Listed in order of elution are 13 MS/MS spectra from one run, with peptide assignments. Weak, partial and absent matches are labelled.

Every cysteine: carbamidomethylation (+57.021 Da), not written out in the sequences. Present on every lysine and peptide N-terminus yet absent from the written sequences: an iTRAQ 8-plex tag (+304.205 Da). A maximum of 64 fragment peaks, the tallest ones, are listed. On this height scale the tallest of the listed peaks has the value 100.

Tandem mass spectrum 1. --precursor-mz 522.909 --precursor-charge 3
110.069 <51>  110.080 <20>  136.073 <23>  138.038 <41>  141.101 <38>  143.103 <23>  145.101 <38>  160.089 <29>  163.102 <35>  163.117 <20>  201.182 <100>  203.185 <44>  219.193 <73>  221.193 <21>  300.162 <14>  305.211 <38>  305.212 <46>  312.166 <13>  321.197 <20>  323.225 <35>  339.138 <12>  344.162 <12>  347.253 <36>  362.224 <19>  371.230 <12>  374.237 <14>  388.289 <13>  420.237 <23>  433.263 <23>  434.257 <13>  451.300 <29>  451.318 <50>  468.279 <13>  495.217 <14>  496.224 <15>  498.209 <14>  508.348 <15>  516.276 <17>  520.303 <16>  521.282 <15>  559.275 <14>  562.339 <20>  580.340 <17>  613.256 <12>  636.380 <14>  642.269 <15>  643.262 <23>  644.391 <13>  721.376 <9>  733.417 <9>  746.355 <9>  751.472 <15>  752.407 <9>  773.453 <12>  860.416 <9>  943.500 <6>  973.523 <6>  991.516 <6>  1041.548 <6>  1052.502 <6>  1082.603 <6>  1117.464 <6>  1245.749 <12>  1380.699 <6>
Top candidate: none found
Measured neutral mass: 1565.705 Da

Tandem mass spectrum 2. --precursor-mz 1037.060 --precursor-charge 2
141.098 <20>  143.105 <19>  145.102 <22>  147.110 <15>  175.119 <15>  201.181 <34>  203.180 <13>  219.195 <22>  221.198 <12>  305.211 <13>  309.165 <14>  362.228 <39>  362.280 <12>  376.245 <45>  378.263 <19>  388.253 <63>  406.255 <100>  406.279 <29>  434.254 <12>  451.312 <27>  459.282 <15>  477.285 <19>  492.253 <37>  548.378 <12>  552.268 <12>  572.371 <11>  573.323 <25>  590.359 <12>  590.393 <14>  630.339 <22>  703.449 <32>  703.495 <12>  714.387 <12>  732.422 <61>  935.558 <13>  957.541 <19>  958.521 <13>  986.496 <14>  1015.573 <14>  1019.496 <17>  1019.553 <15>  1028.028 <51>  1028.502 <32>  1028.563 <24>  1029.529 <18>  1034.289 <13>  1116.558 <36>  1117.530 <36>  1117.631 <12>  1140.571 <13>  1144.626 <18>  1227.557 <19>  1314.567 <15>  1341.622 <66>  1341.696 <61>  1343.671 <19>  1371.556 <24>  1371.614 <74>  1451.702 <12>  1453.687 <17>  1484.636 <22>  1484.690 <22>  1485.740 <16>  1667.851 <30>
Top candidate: TPTQPQPGGFQGPPGFR (prob. 90%)
PTMs: only the fixed ones
Explained intensity: 29%
Bond coverage: 7 of 16
Measured neutral mass: 2072.105 Da
Ions assigned:
mz,ion
175.119,y1
305.211,whole tag
378.263,a1
406.255,b1
573.323,y5
630.339,y6
732.422,b4
957.541,b6
1019.496,y10
1028.028,p-H2O++
1116.558,y11
1341.696,y13
1667.851,y16

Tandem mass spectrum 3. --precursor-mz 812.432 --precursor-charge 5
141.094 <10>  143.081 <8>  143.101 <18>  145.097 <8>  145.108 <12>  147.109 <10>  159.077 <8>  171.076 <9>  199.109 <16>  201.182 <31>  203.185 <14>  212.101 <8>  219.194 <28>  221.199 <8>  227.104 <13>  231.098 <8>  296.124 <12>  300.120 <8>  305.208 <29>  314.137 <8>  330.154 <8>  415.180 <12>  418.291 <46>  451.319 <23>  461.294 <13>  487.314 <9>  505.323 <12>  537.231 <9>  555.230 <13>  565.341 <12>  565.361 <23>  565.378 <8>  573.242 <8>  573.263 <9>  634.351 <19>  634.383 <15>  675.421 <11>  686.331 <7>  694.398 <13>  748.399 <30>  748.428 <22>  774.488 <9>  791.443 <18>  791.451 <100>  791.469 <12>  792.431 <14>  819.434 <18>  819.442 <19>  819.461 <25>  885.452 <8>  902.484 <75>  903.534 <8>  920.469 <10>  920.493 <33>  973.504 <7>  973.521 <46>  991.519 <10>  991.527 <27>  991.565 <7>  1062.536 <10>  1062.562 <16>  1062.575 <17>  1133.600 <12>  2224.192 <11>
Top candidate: LSENATAAASTEVEIKPSETSAIASAEPENK (prob. 90%)
PTMs: only the fixed ones
Explained intensity: 51%
Bond coverage: 14 of 30
Protein's organism: Arachis hypogaea
Measured neutral mass: 4057.124 Da
Ions assigned:
mz,ion
143.081,int. AA
159.077,int. AS
305.208,whole tag
415.180,int. PSET
418.291,b1
451.319,y1
487.314,b2-H2O
505.323,b2
565.361,y2
634.383,b3
694.398,y3
748.428,b4
791.451,y4
819.442,b5
902.484,b6-H2O
920.493,b6
973.521,b7-H2O
991.527,b7
1062.575,b8
1133.600,b9
2224.192,b16

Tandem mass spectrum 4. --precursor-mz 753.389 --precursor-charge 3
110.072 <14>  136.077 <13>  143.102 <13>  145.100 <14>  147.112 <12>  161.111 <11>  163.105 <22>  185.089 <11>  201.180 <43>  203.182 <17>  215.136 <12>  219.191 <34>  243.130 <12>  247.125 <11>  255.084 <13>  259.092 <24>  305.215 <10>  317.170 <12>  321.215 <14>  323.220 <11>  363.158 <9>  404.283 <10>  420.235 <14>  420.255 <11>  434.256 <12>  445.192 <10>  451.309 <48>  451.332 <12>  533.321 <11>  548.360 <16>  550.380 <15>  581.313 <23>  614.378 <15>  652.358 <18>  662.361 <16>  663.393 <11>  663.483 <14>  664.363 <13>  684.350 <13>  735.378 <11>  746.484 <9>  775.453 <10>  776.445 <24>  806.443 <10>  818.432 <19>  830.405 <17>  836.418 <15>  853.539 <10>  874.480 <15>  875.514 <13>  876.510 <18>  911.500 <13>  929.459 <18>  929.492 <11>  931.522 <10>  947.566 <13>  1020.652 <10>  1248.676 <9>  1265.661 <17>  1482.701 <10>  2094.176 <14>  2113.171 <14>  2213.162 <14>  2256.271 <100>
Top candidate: EFAERHGWEYVVK (prob. 50%) / anything else (prob. 50%)
Measured neutral mass: 2257.145 Da
Ions assigned:
mz,ion
110.072,imm(H)
136.077,imm(Y)
434.256,b1
451.309,y1
550.380,y2
581.313,b2
652.358,b3

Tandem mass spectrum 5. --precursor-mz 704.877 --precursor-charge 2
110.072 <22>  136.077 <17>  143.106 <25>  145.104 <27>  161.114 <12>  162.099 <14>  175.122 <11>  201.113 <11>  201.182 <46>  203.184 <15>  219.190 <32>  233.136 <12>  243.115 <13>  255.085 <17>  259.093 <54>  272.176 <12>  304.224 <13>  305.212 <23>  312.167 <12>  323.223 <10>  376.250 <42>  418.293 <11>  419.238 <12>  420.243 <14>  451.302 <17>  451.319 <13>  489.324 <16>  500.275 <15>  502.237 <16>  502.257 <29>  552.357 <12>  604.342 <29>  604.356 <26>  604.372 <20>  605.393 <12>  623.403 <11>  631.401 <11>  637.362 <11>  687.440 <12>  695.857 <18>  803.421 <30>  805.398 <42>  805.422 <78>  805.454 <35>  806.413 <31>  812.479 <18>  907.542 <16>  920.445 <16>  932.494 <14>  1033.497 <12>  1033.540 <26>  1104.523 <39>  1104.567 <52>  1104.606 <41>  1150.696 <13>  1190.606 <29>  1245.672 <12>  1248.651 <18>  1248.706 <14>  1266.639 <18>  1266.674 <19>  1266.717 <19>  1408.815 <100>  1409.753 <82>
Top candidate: ALDSLVEAMR (prob. 45%) / anything else (prob. 55%)
Measured neutral mass: 1407.739 Da
Ions assigned:
mz,ion
175.122,y1
305.212,whole tag
376.250,b1
489.324,b2
604.356,b3
805.422,y7
920.445,y8
1033.540,y9

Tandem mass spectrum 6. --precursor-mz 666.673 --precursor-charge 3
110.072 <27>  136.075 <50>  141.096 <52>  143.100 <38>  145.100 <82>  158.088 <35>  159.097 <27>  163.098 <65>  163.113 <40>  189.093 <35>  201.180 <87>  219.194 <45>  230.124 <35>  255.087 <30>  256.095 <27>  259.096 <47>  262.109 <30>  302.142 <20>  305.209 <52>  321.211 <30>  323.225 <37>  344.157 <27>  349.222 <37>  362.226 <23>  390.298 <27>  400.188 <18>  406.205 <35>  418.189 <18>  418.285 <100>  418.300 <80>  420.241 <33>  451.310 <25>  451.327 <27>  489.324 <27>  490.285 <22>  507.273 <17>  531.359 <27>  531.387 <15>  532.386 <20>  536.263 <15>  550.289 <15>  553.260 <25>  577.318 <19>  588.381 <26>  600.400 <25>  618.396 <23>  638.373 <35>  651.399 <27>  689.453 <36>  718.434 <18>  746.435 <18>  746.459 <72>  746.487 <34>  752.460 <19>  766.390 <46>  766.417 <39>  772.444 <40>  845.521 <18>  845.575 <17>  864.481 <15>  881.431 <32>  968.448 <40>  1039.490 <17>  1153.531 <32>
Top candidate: IISAGVNASDVNFSSGR (prob. 99%)
PTMs: only the fixed ones
Explained intensity: 18%
Bond coverage: 9 of 16
Protein's organism: Arachis hypogaea
Measured neutral mass: 1996.997 Da
Ions assigned:
mz,ion
390.298,a1
406.205,y4
418.300,b1
531.387,b2
600.400,b3-H2O
689.453,b4
746.487,b5
766.390,y7
968.448,y9
1039.490,y10
1153.531,y11

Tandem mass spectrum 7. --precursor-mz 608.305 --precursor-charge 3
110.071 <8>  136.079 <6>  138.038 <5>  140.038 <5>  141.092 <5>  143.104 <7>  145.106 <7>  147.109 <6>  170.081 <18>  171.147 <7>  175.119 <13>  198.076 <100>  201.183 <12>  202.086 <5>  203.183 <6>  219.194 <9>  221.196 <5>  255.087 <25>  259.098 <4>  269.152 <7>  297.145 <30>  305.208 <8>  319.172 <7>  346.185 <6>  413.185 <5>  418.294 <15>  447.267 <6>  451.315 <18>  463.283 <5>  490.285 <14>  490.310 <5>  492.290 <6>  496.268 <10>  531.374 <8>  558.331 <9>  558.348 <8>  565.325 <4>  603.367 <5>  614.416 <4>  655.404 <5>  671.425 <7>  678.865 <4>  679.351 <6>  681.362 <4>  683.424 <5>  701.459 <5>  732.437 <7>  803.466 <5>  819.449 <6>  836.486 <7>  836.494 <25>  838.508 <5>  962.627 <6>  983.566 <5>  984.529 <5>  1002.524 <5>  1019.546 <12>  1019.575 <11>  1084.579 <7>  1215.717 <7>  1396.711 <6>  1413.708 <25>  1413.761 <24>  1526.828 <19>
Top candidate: ASSQPVMQSASGGRR (prob. 45%) / anything else (prob. 55%)
Measured neutral mass: 1821.893 Da
Ions assigned:
mz,ion
175.119,y1
463.283,b2

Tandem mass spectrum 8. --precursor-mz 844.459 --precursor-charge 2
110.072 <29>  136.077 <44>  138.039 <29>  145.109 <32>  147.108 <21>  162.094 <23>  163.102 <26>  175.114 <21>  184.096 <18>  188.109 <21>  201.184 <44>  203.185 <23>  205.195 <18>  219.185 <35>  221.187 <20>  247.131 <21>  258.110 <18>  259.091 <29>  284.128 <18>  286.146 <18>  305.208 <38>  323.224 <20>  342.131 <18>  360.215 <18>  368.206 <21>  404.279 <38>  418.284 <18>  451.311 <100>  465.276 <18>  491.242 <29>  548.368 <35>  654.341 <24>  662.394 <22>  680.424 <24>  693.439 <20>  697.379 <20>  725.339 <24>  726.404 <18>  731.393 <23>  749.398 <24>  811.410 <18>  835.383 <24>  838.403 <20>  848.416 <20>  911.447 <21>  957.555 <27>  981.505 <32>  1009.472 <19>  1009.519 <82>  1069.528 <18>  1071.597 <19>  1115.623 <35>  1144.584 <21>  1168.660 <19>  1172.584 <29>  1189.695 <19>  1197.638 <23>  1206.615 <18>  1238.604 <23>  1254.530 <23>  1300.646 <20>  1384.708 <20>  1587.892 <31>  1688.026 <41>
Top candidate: unassigned
Measured neutral mass: 1686.903 Da

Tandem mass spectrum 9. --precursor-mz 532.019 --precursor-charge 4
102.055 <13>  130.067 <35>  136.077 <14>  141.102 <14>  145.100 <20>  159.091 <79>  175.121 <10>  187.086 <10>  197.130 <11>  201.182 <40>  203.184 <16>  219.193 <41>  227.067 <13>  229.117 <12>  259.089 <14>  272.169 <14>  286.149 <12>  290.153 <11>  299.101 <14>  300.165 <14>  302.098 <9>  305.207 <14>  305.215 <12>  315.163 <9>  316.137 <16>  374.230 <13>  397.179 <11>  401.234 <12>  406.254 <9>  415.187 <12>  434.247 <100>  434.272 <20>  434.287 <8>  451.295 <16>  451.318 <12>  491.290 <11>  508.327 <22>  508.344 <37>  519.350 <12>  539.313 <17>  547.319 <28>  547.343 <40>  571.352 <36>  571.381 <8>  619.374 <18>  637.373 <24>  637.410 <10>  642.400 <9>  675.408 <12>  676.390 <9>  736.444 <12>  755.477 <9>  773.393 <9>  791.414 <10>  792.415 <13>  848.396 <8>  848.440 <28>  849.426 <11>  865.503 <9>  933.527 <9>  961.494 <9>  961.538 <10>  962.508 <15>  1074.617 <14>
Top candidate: none found
Measured neutral mass: 2124.047 Da

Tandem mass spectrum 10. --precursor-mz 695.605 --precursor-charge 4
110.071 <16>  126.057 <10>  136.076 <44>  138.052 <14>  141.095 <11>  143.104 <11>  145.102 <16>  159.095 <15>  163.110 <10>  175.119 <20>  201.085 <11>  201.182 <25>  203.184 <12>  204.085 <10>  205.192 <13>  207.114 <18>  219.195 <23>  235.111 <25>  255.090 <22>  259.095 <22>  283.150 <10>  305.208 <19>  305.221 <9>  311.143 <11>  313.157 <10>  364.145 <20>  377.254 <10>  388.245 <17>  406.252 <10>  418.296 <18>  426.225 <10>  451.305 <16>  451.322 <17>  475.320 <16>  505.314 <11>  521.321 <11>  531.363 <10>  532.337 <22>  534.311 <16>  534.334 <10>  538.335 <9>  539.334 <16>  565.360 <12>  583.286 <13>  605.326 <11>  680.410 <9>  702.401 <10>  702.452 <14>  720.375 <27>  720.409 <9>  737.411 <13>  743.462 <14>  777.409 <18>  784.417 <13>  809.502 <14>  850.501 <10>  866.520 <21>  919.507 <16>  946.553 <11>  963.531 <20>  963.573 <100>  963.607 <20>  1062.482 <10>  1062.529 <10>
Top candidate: TQADGESSLFYAEIPGGTILLHR (prob. 90%)
PTMs: only the fixed ones
Explained intensity: 31%
Bond coverage: 9 of 22
Measured neutral mass: 2778.391 Da
Ions assigned:
mz,ion
110.071,imm(H)
136.076,imm(Y)
175.119,y1
406.252,b1
521.321,y4-NH3
534.311,b2
720.375,b4
720.409,y13++
777.409,b5
809.502,y7
866.520,y8
946.553,y9-NH3
963.573,y9
1062.482,b8-H2O

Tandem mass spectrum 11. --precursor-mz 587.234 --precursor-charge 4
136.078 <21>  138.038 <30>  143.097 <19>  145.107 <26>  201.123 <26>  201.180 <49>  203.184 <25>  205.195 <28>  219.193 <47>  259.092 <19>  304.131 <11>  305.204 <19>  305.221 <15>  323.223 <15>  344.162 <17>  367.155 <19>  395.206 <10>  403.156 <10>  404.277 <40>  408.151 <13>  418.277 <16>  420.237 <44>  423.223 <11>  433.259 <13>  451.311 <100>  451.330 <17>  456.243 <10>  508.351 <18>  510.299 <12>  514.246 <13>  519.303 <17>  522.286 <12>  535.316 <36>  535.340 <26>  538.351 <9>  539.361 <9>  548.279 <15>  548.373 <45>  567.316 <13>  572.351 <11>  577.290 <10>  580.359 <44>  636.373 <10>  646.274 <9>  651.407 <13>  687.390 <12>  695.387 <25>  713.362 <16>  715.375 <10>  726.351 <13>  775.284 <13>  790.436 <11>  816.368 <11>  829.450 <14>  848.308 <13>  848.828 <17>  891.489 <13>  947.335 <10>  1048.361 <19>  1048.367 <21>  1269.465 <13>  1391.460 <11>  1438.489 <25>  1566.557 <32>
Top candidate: none found
Measured neutral mass: 2344.907 Da

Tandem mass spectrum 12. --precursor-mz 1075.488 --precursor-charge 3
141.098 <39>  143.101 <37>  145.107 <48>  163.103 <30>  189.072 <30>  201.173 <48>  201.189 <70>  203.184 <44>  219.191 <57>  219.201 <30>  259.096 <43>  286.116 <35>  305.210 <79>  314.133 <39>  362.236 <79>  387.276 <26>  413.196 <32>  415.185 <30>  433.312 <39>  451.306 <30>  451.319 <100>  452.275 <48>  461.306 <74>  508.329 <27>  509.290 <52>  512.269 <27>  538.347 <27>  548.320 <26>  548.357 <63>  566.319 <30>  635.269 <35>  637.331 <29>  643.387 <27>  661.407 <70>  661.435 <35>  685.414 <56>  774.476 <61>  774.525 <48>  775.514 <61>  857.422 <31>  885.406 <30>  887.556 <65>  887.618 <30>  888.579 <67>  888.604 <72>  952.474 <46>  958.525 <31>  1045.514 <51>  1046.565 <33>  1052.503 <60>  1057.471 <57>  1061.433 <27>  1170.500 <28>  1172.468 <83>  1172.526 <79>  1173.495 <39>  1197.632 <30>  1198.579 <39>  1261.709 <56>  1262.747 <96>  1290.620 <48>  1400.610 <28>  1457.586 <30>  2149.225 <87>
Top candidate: FGGMGMGDDPMGAM(+15.99)GAMGGMGGMDFSK (prob. 45%) / FGGMGMGDDPMGAMGAM(+15.99)GGMGGMDFSK (prob. 35%) / FGGMGMGDDPM(+15.99)GAMGAMGGMGGMDFSK (prob. 5%) / anything else (prob. 15%)
Measured neutral mass: 3223.442 Da
Ions assigned under the best match:
mz,ion
305.210,whole tag
451.319,y1
452.275,b1
538.347,y2
548.320,b3-H2O
566.319,b3
685.414,y3
1045.514,y7
1057.471,b8
1170.500,y21++
1290.620,y10
1400.610,b11

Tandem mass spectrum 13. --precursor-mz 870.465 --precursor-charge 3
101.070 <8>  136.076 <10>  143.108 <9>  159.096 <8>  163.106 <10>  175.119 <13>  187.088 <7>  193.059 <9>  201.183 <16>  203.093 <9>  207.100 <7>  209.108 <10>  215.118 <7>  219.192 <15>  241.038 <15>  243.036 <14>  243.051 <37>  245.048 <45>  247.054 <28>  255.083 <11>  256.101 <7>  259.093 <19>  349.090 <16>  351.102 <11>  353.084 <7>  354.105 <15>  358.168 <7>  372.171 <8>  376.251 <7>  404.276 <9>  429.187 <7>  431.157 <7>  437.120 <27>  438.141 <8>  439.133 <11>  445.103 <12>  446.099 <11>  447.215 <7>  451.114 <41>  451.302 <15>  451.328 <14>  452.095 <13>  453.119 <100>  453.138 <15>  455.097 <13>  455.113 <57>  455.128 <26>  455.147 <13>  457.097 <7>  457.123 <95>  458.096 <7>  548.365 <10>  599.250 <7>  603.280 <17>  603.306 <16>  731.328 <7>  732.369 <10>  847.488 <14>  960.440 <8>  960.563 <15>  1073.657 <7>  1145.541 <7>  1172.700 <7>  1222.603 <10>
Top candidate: AYDLLRQNATSFLMDDIYR (prob. 30%) / anything else (prob. 70%)
Measured neutral mass: 2608.373 Da
Ions assigned:
mz,ion
101.070,imm(Q)
136.076,imm(Y)
175.119,y1
376.251,b1

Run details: Sample species: Arachis hypogaea. Recorded for this sample: run type: fraction series; material: shell; extract: high-pH reversed-phase peptide fraction; itraq channels: mixed treatment conditions. The peptides come from proteins digested with trypsin. Measurements were performed with TripleTOF 5600 as the instrument.